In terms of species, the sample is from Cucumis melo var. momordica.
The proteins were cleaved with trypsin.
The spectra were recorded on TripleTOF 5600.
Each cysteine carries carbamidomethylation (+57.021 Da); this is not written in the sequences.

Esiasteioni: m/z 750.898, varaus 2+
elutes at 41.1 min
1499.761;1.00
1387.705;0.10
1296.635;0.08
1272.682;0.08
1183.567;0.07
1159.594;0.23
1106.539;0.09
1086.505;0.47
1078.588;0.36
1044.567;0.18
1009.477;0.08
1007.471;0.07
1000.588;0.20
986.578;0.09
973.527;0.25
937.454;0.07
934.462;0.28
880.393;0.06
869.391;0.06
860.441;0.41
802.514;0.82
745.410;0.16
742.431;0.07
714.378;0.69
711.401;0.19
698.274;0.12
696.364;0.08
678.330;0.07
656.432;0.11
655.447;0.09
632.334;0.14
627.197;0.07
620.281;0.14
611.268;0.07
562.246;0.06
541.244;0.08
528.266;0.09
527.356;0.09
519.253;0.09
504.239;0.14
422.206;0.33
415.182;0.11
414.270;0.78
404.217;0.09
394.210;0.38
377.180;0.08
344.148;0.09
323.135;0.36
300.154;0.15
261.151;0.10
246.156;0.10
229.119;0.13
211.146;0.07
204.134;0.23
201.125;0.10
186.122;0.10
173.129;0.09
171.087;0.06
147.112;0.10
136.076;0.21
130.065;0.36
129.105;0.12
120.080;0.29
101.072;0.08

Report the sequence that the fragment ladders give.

The precursor ion at m/z 750.898 carries charge 2+, so its neutral mass is 1499.781 Da.

y ladder, starting at 19.018 for water plus a proton, read from the C-terminus:
y2 246.156: +227.138 = maybe A + R, or L/I + N, or Q + V; order not shown
y ion 519.253: +273.097 = maybe C(+57.02) + L/I, or S + W; order not shown
y ion 632.334: +113.081 = L/I
y ion 745.410: +113.076 = L/I
y ion 860.441: +115.031 = D
y ion 973.527: +113.086 = L/I
y ion 1044.567: +71.040 = A
y ion 1159.594: +115.027 = D
y ion 1272.682: +113.088 = L/I
y ion 1387.705: +115.023 = D
Going from the last y ion to the whole peptide (MH+): 113.08 = L/I

b series, N-terminal residue first, counted from a proton (1.007):
b2 229.119: +228.112 = maybe D + L/I, or E + V, or M + P; order not shown
b ion 528.266: +299.147 = maybe L/I + W; order not shown

Result: LDLDALDLL[273.097][227.138], incomplete where a mass is shown. L is written for L/I.

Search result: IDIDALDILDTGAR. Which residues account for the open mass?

The gap of 273.097 is DTG, calculated 273.096.
The gap of 227.138 is AR, calculated 227.138.
The peptide's calculated mass is 1499.783 Da.

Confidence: confident
Ion assignments: a2 201.125; b2 229.119; y2 246.156; y5 519.253; b5 528.266; y6 632.334; y7 745.410; y8 860.441; y9 973.527; y10 1044.567; y11 1159.594; y12 1272.682; y13 1387.705